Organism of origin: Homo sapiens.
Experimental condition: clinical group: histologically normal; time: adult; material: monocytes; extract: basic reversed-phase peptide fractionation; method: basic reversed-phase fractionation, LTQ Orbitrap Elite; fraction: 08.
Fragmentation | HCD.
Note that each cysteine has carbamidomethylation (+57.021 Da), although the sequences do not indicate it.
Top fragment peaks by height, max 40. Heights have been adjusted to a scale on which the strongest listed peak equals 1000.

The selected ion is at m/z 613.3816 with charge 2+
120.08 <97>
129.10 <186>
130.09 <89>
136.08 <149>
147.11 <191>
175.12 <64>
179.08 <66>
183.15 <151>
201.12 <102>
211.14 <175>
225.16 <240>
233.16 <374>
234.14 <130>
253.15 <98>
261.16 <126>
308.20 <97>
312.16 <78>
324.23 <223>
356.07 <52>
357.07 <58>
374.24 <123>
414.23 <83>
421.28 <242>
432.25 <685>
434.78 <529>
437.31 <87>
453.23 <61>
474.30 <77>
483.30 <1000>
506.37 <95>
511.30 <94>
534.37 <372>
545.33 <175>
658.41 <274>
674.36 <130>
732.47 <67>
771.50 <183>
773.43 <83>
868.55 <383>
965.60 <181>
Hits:
1. LFPPLLIPTSK	99%
PTMs: none
Calculated monoisotopic mass: 1224.7482 Da
Taxon: Homo sapiens
Precursor neutral mass: 1224.749 Da
Residues the ladder does not order: L1-F2, P8-T9
Fragment ions: 483.30 y9^2+ | 432.25 y4 | 434.78 y8^2+ | 868.55 y8 | 233.16 a2 | 534.37 PPLLI internal | 658.41 y6 | 421.28 PPLL internal | 324.23 PLL internal | 147.11 y1 | 129.10 y1-H2O | 771.50 y7 | 965.60 y9 | 211.14 PL internal | 545.33 y5 | 183.15 PL-CO internal | 234.14 y2 | 261.16 b2 | 120.08 immonium F | 308.20 PPL internal | 130.09 y1-NH3 | 437.31 PLLI internal | 414.23 y4-H2O | 474.30 y9-H2O^2+